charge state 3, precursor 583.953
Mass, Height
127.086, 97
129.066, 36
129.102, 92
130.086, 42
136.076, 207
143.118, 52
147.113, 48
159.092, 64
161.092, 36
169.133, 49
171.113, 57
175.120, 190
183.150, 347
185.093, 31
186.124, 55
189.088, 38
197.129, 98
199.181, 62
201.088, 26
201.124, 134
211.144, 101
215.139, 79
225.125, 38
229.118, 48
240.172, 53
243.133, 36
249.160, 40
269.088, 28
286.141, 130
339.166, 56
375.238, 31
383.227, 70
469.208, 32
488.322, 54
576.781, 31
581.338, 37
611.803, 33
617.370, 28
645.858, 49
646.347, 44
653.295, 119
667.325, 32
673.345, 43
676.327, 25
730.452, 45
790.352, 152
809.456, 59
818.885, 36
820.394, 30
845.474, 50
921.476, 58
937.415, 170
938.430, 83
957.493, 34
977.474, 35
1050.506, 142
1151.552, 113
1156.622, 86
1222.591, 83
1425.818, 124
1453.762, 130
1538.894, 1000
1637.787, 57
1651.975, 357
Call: IGDIEATLFHSEFDR
Estimated probability: 99%
Lower-ranked matches: none found
Chemical formula: C78H116N20O26 | Theoretical neutral mass: 1748.8370 Da | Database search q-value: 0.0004 | Protein match: Magnesium and cobalt transport protein CorA (HWQ14_17120, A0A7H8UHH4) | Position in protein: 161-175 | Observed mass: 1748.837 Da | Order not shown by the fragments: S11-D14
Fragment annotation:
y1	175.120
y7	937.415
y6	790.352
y8	1050.506
b3	286.141
y5	653.295
y9	1151.552
y10	1222.591
b2	171.113
a2	143.118
y14 2+	818.885
y10 2+	611.803
y7 2+	469.208
y11-H2O 2+	667.325
y11 2+	676.327

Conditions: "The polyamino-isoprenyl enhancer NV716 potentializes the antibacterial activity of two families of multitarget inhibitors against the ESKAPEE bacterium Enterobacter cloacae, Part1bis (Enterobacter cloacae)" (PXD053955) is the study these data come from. The sample under study is from Enterobacter cloacae. Recorded for this sample: strain: ATCC 23355; material: cell lysate; extract: streptavidin enrichment of click-labelled proteins. Cleaved with trypsin. Acquisition instrument: Q Exactive Plus. Charge deconvolution was applied to those fragments whose charge was readable.